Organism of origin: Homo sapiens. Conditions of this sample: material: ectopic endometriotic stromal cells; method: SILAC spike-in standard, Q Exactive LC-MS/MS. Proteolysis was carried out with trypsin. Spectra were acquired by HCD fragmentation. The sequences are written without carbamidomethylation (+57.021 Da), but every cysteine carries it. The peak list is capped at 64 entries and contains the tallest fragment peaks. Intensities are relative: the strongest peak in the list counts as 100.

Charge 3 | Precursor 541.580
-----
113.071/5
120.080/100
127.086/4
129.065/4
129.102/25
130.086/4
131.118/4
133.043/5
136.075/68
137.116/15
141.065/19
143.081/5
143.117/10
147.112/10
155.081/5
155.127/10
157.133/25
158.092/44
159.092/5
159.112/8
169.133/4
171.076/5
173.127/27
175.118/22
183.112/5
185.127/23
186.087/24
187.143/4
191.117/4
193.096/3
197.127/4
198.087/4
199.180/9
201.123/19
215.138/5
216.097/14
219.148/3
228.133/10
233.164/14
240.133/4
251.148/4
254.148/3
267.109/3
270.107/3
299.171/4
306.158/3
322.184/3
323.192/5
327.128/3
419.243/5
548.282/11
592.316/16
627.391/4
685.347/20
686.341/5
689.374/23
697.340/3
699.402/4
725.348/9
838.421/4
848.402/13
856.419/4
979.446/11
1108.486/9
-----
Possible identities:
* NAIN[Deamidated]TEMYHEIMR	fairly high
Mods: deamidation on N4
Elemental formula: C68H107N19O23S2
Calculated monoisotopic mass: 1621.7229 Da
Explained intensity: 31%
Observed mass: 1621.718 Da
Residues whose order the peaks leave open: N1-A2, N4-T5
Peaks accounted for:
  136.08 Y immonium
  158.09 a2
  175.12 y1
  186.09 b2
  299.17 b3
  306.16 y2
  419.24 y3
  548.28 y4
  685.35 y5
  848.40 y6
  979.45 y7
  1108.49 y8